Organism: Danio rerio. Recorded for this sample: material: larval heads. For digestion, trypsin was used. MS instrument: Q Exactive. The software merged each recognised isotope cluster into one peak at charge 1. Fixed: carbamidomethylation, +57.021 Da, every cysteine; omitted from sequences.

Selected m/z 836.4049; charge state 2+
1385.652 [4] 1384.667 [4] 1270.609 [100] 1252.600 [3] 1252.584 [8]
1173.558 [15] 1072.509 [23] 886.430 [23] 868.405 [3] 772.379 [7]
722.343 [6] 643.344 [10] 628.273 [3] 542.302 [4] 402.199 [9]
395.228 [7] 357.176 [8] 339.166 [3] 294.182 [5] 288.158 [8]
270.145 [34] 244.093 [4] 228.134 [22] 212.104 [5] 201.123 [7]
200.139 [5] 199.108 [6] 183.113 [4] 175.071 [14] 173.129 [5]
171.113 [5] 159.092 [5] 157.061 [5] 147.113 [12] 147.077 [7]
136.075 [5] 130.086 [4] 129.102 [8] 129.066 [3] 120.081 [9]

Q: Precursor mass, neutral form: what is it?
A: Take the m/z, subtract 1.00728, multiply what remains by 2, and you get 1670.795 Da.

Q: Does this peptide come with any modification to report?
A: None to report.

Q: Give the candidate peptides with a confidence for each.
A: SSLNPTWNETFTFK
Est. probability: 0.99
Alternatives: none in contention

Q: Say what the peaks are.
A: y10 at 1270.609, b3-H2O at 270.145, y8 at 1072.509, y7 at 886.430, LN internal at 228.134, y9 at 1173.558, b2 at 175.071, y1 at 147.113, y5 at 643.344, immonium F at 120.081, b4 at 402.199, b3 at 288.158, y1-H2O at 129.102, SL internal at 201.123, a2 at 147.077, y3 at 395.228, PT internal at 199.108, immonium W at 159.092, PT-CO internal at 171.113, SL-CO internal at 173.129, NP internal at 212.104, y2 at 294.182, LN-CO internal at 200.139, b2-H2O at 157.061, SL-H2O internal at 183.113, NE internal at 244.093, y4 at 542.302, y1-NH3 at 130.086, y10-H2O at 1252.600, PTWNE internal at 628.273

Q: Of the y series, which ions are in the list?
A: y1, y2, y3, y4, y5, y7, y8, y9 and y10.